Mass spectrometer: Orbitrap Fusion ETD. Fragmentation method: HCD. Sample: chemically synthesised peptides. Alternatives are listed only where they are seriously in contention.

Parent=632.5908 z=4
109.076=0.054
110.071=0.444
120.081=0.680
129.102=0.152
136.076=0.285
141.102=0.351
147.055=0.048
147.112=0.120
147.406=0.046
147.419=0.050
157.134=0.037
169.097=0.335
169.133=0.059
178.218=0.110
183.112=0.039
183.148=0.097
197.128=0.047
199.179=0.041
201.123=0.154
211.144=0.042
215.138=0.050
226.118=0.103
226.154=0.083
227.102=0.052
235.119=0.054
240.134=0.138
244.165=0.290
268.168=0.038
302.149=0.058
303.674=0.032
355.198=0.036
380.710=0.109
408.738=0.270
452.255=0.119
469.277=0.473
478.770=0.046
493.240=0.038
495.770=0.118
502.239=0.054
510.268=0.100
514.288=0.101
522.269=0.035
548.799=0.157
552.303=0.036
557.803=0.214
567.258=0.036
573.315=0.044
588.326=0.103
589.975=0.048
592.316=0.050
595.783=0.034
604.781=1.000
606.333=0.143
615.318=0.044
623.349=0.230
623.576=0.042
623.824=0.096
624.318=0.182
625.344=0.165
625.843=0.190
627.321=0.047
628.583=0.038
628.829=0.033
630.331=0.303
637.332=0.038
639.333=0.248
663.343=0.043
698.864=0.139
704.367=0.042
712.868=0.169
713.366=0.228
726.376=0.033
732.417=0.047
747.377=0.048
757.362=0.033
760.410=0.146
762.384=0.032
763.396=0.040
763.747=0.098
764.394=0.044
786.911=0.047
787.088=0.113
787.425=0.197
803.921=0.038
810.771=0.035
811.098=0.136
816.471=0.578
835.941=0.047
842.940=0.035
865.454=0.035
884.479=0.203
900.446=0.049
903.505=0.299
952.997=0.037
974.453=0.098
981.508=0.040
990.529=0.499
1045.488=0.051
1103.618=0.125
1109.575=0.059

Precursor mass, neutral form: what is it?
(m/z − 1.00728) × 4 = 2526.334 Da.

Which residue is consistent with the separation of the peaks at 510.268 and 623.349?
Observed difference: 113.081. Matching residue: leucine or isoleucine (L/I). Residue mass: 113.084.

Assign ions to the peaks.
mz,ion
110.071,H immonium
120.081,F immonium
129.102,y1-H2O
136.076,Y immonium
141.102,a2
147.112,y1
169.097,b2
169.133,internal-PV-CO
183.112,internal-LS-H2O
183.148,internal-PL-CO
197.128,internal-PV
201.123,internal-LS
211.144,internal-PL
226.118,internal-PQ
226.154,y2-H2O
235.119,internal-HP
240.134,b3
244.165,y2
268.168,internal-PVA
303.674,y5²⁺
355.198,y3-NH3
380.710,b8²⁺
408.738,y7²⁺
452.255,y8²⁺
469.277,y4
478.770,b10²⁺
493.240,b6-NH3
495.770,y9²⁺
510.268,b6
514.288,b11²⁺
548.799,b12-H2O²⁺
557.803,b12²⁺
573.315,internal-PLHPQ
606.333,y5
623.349,b7
625.843,y11²⁺
630.331,b13-H2O²⁺
639.333,b13²⁺
698.864,y12-NH3²⁺
712.868,b14²⁺
713.366,b14²⁺ iso1
732.417,a8
760.410,b8
787.088,y22³⁺
787.425,y22³⁺ iso1
803.921,b16-H2O²⁺
810.771,y23³⁺
816.471,y7
835.941,y15²⁺
884.479,y16²⁺
903.505,y8
952.997,y17²⁺
990.529,y9
1103.618,y10

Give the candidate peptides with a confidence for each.
PAAGVNIHPVASYFLSSPLHPQPK
Reliability: 0.99
Competing matches: n/a